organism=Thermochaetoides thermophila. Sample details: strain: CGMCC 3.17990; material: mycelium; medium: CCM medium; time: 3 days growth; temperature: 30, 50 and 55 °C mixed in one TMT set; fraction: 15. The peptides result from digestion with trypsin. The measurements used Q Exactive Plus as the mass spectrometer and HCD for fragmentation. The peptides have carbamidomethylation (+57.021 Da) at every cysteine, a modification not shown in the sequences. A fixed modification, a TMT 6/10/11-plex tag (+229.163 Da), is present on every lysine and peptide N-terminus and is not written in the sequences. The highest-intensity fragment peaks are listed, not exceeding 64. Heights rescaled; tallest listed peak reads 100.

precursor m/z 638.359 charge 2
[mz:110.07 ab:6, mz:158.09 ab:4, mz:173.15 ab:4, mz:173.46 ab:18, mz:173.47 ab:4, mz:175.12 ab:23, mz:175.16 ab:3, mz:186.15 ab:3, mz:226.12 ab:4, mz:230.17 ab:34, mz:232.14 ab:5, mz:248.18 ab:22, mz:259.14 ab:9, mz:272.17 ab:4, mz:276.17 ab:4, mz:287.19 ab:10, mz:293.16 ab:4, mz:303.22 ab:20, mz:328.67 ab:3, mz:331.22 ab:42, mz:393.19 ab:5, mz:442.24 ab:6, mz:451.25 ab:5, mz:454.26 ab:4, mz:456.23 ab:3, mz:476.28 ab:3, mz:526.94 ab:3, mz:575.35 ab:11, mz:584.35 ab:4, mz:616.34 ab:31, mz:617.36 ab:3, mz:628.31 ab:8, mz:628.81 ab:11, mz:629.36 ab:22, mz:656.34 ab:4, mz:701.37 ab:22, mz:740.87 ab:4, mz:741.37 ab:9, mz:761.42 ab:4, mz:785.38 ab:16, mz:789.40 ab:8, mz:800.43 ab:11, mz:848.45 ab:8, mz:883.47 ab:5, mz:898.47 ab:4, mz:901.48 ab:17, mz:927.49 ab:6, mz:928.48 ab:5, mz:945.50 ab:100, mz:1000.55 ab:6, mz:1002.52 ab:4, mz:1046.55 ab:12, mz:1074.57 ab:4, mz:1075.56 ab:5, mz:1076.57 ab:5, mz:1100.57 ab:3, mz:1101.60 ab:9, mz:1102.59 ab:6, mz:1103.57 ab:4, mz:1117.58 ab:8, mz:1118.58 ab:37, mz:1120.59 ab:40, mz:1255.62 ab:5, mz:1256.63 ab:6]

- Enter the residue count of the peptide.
  10 residues.

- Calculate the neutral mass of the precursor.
  M = (m/z − 1.00728) × 2 = 1274.703 Da.

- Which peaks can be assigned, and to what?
  945.50 y9, 331.22 b1, 230.17 cleaved tag, 175.12 y1, 701.37 b5, 629.36 precursor-H2O++, 303.22 a1, 901.48 b7, 800.43 b6, 575.35 y5, 1101.60 b9, 259.14 y2-NH3, 848.45 y8, 1000.55 b8, 927.49 y9-H2O, 883.47 b7-H2O, 928.48 y9-NH3, 276.17 y2, 158.09 y1-NH3, 761.42 y7, 476.28 y4

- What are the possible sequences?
  TPSGEVTVTR, 99%